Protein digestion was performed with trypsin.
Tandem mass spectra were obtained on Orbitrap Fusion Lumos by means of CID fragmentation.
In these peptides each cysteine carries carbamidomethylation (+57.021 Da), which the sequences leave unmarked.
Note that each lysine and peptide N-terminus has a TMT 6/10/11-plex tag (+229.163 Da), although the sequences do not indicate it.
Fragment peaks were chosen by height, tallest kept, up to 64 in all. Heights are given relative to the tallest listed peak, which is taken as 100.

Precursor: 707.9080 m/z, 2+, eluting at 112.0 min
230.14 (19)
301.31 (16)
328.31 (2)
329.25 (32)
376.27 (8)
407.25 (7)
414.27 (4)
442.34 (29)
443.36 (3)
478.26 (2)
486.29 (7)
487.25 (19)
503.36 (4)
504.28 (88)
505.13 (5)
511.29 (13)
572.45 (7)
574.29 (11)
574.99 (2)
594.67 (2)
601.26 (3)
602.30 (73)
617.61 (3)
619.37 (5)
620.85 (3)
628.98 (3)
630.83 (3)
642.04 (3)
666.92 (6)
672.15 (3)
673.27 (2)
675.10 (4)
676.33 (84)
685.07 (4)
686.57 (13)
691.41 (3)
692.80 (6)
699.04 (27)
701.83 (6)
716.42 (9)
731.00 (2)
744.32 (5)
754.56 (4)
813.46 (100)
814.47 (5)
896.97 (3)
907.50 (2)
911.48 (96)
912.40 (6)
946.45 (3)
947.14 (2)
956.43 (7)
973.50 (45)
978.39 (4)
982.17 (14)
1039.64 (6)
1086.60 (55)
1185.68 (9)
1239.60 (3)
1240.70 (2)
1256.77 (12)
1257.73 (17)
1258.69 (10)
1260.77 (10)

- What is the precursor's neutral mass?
  1413.801 Da = 2 × (m/z − 1.00728).

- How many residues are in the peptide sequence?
  8 residues long.

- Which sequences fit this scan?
  VICPPDQK
ID confidence: very high

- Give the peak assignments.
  {"329.25": "b1", "376.27": "y1", "407.25": "y5(2+)", "442.34": "b2", "478.26": "y6-18(2+)", "487.25": "y6(2+)", "619.37": "y3", "716.42": "y4", "813.46": "y5", "814.47": "y5 isotope", "911.48": "b6", "973.50": "y6", "1086.60": "y7"}

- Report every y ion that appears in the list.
  y1, y3, y4, y5, y6 and y7.

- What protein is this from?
  Glutathione S-transferase alpha-1 (Gsta1, P00502), residues 110 to 117.

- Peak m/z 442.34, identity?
  The ion b2 accounts for m/z 442.34: the first 2 residues (VI), charge 1+.

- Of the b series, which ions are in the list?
  b1, b2 and b6.